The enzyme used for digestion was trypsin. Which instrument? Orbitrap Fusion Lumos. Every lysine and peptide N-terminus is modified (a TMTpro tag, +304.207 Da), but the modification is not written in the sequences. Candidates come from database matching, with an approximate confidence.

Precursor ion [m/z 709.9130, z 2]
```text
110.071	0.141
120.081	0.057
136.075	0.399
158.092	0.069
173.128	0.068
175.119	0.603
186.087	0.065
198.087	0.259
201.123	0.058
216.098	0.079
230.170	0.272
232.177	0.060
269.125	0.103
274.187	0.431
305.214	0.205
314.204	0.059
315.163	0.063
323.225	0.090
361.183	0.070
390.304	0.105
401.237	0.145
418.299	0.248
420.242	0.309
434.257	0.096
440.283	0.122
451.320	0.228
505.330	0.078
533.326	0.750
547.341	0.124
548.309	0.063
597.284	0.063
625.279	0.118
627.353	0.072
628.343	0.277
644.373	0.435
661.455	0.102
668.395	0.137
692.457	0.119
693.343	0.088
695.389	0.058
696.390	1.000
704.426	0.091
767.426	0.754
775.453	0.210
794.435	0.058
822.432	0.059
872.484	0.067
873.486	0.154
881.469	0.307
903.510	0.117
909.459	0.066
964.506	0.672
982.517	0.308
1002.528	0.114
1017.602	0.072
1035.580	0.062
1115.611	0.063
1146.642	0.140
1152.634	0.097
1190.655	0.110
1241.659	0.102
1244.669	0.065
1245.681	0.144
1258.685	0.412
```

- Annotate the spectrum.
  175.119 [y1 +R], 274.187 [y2 +V], 644.373 [y5 +QLE], 872.484 [y7 +LD], 418.299 [b1 +L], 547.341 [b2 +E], 775.453 [b4 +LD], 903.510 [b5 +Q], 158.092 [y1-NH3], 390.304 [a1], 305.214 [cleaved tag]

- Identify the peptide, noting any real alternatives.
  LELDQLEVR [secure]